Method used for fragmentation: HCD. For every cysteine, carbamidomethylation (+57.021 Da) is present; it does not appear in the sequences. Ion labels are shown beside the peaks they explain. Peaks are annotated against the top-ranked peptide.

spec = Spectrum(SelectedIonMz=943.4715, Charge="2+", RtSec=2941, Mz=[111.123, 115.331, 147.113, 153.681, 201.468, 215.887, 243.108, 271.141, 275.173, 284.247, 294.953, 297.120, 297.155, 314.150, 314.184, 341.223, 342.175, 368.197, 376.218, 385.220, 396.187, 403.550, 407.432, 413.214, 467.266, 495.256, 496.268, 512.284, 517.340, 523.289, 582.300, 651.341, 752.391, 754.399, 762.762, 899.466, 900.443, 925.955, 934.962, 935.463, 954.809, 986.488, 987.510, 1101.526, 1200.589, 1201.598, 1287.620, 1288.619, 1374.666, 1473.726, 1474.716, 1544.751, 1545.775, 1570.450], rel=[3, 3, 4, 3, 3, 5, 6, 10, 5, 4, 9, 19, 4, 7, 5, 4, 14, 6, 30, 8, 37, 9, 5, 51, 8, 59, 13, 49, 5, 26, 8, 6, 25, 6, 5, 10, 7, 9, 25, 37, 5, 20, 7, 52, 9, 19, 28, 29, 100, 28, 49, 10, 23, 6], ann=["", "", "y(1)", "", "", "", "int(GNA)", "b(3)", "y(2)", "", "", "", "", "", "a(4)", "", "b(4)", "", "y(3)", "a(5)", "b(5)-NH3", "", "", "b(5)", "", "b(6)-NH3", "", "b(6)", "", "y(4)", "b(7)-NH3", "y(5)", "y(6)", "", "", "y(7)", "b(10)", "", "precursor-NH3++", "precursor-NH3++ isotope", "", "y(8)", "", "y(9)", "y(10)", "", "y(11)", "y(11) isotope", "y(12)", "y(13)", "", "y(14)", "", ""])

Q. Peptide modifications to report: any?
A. Negative.

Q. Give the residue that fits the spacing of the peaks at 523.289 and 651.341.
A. The distance between the peaks is 128.052, which fits the residue mass of glutamine (Q), 128.059.

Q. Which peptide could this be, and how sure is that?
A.
1. VGNAAVSSVDSFTQFTQK 99%

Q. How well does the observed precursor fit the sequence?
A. Calculated m/z: 943.4682; error: +3.5 ppm.

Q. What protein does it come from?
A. Protein Hikeshi (HIKESHI, Q53FT3), residues 127 to 144.

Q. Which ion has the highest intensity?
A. m/z 1374.666 represents y(12), namely the last 12 residues (SSVDSFTQFTQK), charge 1+.

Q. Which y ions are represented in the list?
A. y1, y2, y3, y4, y5, y6, y7, y8, y9, y10, y11, y12, y13 and y14.